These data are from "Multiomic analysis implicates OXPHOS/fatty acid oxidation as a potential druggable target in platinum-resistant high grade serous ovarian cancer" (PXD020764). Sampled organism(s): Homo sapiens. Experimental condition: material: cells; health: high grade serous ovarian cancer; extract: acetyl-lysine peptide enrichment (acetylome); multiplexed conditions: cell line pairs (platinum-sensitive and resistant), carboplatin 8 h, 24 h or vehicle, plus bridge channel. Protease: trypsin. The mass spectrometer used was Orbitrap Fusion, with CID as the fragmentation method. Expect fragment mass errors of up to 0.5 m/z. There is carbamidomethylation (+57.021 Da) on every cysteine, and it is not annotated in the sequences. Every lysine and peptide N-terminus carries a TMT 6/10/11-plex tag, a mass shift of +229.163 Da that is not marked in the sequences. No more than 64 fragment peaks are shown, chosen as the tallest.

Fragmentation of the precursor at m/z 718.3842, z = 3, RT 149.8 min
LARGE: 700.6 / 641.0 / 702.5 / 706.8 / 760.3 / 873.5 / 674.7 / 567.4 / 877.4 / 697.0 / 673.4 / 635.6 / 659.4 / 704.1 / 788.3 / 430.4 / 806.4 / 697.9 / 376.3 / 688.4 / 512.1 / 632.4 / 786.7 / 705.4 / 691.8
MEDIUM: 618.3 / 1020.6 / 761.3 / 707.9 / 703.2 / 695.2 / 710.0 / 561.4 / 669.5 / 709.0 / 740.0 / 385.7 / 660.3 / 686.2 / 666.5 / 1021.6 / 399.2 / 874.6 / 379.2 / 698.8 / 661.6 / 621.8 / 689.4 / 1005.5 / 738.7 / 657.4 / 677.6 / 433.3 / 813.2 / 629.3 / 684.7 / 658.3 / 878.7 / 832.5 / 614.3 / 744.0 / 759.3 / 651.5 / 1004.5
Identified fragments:
* 399.2 = y3
* 512.1 = y4
* 659.4 = y5
* 760.3 = y6
* 873.5 = y7
* 1020.6 = y8
* 674.7 = y11^2
* 561.4 = b3
* 618.3 = b4
* 705.4 = b5
* 806.4 = b6
* 877.4 = b7
* 1005.5 = b8
* 567.4 = b9^2
* 641.0 = b10^2
* 688.4 = b11-18^2
* 660.3 = y5 iso1
* 761.3 = y6 iso1
* 874.6 = y7 iso1
* 1021.6 = y8 iso1
Possible sequences:
#1 SMIGSTAQQFLTFLSHR | very high
Modifications: only the fixed ones
Monoisotopic mass: 2152.1302 Da
Backbone bonds with an ion: 12 of 16
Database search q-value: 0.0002
Source protein: Phosphatidylinositol 3,4,5-trisphosphate 5-phosphatase 2 (INPPL1, O15357)
Position in protein: 843-859
Precursor neutral mass: 2152.131 Da
Residues the ladder does not order: S1-I3, S15-R17